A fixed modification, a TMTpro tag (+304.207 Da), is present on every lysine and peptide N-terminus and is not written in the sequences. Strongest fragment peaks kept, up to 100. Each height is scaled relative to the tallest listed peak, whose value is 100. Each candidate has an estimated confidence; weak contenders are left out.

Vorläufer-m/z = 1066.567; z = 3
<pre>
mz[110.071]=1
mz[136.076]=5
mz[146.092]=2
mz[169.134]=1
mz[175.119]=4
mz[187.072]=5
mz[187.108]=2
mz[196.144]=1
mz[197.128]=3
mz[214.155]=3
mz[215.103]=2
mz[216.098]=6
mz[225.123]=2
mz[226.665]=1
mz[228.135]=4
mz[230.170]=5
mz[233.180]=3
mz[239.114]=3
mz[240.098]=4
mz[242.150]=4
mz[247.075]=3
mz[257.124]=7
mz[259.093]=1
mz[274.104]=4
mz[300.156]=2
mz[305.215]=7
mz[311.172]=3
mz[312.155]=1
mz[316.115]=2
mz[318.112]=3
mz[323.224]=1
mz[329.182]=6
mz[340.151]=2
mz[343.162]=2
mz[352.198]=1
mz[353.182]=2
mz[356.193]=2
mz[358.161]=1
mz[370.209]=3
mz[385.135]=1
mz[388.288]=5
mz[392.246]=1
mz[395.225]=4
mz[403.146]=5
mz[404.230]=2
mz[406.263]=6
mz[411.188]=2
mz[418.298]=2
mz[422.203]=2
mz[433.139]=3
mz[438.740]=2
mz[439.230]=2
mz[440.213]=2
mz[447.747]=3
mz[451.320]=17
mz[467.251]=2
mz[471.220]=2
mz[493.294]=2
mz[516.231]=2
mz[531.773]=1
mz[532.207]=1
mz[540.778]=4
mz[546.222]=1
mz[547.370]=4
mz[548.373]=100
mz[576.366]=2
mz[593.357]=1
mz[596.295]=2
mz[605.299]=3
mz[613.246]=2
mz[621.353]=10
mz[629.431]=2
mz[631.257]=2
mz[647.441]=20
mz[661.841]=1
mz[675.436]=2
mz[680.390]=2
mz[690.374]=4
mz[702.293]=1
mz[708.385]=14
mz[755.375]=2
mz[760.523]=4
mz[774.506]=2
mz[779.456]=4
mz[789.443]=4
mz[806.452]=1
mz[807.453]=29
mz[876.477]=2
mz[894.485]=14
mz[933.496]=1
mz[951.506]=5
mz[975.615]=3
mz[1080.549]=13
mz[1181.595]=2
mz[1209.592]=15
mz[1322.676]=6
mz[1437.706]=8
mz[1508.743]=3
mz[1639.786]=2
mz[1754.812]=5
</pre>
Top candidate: TSQSVSGEEIDAMDVQQLSQIVPK (99%)
Modified residues: only the fixed ones | Calculated mass: 3196.6783 Da | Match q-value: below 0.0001 | Source protein: Calcium-transporting ATPase type 2C member 1 (ATP2C1, P98194) | Residues whose order the peaks leave open: V15-L18, S19-Q20
Assigned peaks: y1 at 451.320; y2 at 548.373; y3 at 647.441; y4 at 760.523; y6 at 975.615; b1 at 406.263; b2 at 493.294; b3 at 621.353; b4 at 708.385; b5 at 807.453; b6 at 894.485; b7 at 951.506; b8 at 1080.549; b9 at 1209.592; b10 at 1322.676; b11 at 1437.706; b12 at 1508.743; b13 at 1639.786; b14 at 1754.812; y3-H2O at 629.431; b4-H2O at 690.374; b5-H2O at 789.443; b6-H2O at 876.477; b7-H2O at 933.496; a3 at 593.357; a4 at 680.390; a5 at 779.456; a9 at 1181.595; VP-CO internal at 169.134; GE internal at 187.072; SV internal at 187.108; VP internal at 197.128; QL-CO internal at 214.155; DV internal at 215.103; SQ internal at 216.098; VQ internal at 228.135; QL internal at 242.150; MD internal at 247.075; QQ internal at 257.124; EE internal at 259.093; SGE internal at 274.104; IDA internal at 300.156; QLS-H2O internal at 311.172; GEE internal at 316.115; DAM internal at 318.112; QLS internal at 329.182; EID-H2O internal at 340.151; DVQ internal at 343.162; VQQ internal at 356.193; EID internal at 358.161; QQL internal at 370.209; SGEE internal at 403.146; DAMD internal at 433.139; DVQQ internal at 471.220; tag ion at 305.215

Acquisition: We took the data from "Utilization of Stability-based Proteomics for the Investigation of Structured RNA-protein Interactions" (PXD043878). Species of origin: Homo sapiens. The sample: strain: LNCaP; material: nuclear lysate. Peptides were generated by digestion with trypsin. Setup: Orbitrap Exploris 480, HCD.